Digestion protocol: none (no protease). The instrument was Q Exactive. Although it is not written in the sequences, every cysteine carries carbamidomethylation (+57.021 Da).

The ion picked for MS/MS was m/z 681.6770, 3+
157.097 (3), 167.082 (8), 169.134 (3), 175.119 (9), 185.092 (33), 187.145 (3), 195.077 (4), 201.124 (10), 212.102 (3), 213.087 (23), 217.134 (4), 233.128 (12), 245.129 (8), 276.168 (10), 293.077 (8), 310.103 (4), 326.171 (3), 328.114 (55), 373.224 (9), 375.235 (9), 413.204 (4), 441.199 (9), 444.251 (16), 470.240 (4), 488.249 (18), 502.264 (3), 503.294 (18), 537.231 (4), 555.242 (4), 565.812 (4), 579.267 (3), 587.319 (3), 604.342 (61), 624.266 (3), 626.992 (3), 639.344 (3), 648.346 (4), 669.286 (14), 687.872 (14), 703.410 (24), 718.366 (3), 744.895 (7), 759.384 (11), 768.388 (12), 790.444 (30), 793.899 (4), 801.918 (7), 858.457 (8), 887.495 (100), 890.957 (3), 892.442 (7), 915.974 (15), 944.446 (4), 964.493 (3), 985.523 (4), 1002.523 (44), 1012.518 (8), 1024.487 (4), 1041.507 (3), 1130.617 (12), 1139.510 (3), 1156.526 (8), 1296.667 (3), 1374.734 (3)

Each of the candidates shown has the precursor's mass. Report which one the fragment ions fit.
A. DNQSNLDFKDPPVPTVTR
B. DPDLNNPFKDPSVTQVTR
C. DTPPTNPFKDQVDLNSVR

B - DPDLNNPFKDPSVTQVTR. In terms of matched b and y ions, the counts are 4 for A, 27 for B and 3 for C.

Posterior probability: 0.99
Fragment ions:
mz,ion
175.119,y1
276.168,y2
375.235,y3
503.294,y4
604.342,y5
703.410,y6
790.444,y7
887.495,y8
444.251,y8^2
1002.523,y9
1130.617,y10
565.812,y10^2
639.344,y11^2
1374.734,y12
687.872,y12^2
744.895,y13^2
801.918,y14^2
858.457,y15^2
915.974,y16^2
964.493,y17^2
213.087,b2
328.114,b3
441.199,b4
555.242,b5
669.286,b6
1041.507,b9
1156.526,b10
587.319,y5-NH3
195.077,b2-H2O
310.103,b3-H2O
537.231,b5-H2O
1139.510,b10-NH3
185.092,a2
413.204,a4
201.124,internal VT
212.102,internal NP
217.134,internal PF-CO
245.129,internal PF
326.171,internal PDL
373.224,internal PFK
488.249,internal PFKD